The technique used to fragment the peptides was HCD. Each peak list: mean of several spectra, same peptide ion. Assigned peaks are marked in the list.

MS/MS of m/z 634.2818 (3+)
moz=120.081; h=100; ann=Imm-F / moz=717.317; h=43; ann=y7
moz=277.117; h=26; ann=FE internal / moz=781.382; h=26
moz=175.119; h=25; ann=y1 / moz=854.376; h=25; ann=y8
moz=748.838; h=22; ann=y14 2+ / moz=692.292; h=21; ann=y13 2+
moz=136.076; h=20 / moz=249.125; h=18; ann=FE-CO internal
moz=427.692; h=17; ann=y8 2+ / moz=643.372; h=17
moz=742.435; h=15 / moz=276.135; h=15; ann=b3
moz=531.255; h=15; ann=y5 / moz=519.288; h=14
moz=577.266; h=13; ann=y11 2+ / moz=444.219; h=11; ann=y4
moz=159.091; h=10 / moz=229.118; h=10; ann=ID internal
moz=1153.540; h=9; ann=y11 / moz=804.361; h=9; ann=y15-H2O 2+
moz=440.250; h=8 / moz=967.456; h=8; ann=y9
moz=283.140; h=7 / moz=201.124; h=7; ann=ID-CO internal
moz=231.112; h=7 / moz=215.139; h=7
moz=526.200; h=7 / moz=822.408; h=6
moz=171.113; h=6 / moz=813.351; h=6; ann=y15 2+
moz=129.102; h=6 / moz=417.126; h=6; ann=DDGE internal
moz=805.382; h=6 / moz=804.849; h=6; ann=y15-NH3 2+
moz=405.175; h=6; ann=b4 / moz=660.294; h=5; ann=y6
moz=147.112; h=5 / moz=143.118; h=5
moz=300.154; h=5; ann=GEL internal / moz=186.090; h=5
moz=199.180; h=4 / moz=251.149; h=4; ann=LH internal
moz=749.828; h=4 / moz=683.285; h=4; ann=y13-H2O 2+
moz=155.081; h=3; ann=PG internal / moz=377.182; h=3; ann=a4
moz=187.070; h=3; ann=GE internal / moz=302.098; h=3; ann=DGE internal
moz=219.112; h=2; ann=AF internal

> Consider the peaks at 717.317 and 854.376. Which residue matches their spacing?
Between the peaks lies a gap of 137.059, matching histidine (H), for which the residue mass is 137.059.

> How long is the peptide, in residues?
Residue count: 18.

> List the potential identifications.
1) GAFEIDDGELHGESPGDR, probability 99%

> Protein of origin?
Uncharacterized protein YebV (yebV, P64503), residues 8 to 25.

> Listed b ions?
b3 and b4.

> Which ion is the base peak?
m/z 120.081 corresponds to Imm-F, i.e. the immonium ion of phenylalanine.